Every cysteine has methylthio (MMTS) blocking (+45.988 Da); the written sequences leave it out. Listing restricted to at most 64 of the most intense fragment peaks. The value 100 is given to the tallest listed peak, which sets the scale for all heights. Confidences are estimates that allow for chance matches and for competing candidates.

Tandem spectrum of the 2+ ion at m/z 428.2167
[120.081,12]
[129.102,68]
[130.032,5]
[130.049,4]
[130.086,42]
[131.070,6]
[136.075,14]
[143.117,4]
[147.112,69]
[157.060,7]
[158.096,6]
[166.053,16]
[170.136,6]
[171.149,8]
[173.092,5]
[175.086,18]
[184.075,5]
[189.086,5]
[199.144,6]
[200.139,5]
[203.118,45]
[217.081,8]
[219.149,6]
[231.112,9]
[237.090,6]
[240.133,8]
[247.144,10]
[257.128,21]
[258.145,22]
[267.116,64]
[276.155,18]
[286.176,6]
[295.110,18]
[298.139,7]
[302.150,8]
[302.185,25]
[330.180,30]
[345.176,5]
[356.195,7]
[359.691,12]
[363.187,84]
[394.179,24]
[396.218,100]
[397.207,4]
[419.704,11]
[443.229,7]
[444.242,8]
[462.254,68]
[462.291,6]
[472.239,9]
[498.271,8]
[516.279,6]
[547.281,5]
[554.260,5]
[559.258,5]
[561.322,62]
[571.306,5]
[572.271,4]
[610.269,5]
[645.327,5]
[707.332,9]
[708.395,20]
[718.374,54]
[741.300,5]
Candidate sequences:
1. M(+15.99)FVVSEK (prob. 0.99)
Modifications: oxidation on M1; Chemical formula: C38H62N8O12S; Calculated monoisotopic mass: 854.4208 Da; Bonds covered: 6 of 6; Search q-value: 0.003; Residues whose order the peaks leave open: none
Peak assignments:
Imm-F 120.08
y1-H2O+ 129.10
y1-NH3+ 130.09
y1+ 147.11
internal VV-CO 171.15
internal SE-CO 189.09
internal VV 199.14
internal SE 217.08
internal FV-CO 219.15
b2-CH4SO+ 231.11
internal FV 247.14
y2-H2O+ 258.15
a2+ 267.12
y2+ 276.16
internal VVS 286.18
b2+ 295.11
b3-CH4SO+ 330.18
y3-H2O+ 345.18
y3+ 363.19
b3+ 394.18
p-CH4SO++ 396.22
p-NH3++ 419.70
y4-H2O+ 444.24
y4+ 462.25
b5-CH4SO+ 516.28
y5+ 561.32
b6-CH4SO+ 645.33
y6+ 708.40

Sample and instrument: Organism(s): Marchantia polymorpha. Enzymatic digestion was performed using trypsin. Fragmentation: HCD; instrument: Orbitrap Exploris 480.